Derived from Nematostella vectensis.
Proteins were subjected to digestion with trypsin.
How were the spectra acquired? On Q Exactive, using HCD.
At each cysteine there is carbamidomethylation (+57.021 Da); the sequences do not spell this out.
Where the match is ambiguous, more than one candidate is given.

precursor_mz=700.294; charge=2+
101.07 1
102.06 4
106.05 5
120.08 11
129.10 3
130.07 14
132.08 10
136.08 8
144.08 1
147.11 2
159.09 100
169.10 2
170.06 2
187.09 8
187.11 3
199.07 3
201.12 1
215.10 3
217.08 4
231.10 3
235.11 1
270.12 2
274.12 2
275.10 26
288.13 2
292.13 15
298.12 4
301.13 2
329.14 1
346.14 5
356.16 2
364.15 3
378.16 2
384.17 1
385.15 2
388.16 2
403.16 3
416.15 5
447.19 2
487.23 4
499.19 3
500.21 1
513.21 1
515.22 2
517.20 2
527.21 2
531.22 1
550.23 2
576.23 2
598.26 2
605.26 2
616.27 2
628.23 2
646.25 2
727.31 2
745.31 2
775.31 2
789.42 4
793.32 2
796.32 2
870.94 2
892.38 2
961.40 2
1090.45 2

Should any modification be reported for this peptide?
Modifications to report: none.

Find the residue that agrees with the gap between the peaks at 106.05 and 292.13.
That is a gap of 186.08, so it matches tryptophan (W) (residue mass 186.08).

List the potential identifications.
VDGGWTEFSEWS (0.99)

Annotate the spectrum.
{"y1": 106.05, "y2": 292.13, "b2": 215.10, "b4": 329.14, "b5": 515.22, "b6": 616.27, "b7": 745.31, "b8": 892.38, "y2-H2O": 274.12, "y3-H2O": 403.16, "b6-H2O": 598.26, "b7-H2O": 727.31, "b9-H2O": 961.40, "b10-H2O": 1090.45, "a2": 187.11, "a5": 487.23, "int. SE-H2O": 199.07, "int. SE": 217.08, "int. TE": 231.10, "int. FS": 235.11, "int. WT-H2O": 270.12, "int. WT": 288.13, "int. GGW": 301.13, "int. EFS-H2O": 346.14, "int. EFS": 364.15, "int. TEF": 378.16, "int. DGGW": 416.15, "int. FSEW": 550.23, "immonium E": 102.06, "immonium F": 120.08, "immonium W": 159.09}

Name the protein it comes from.
Uncharacterized protein (NEMVEDRAFT_v1g121670, A7SKJ0), residues 1 to 12.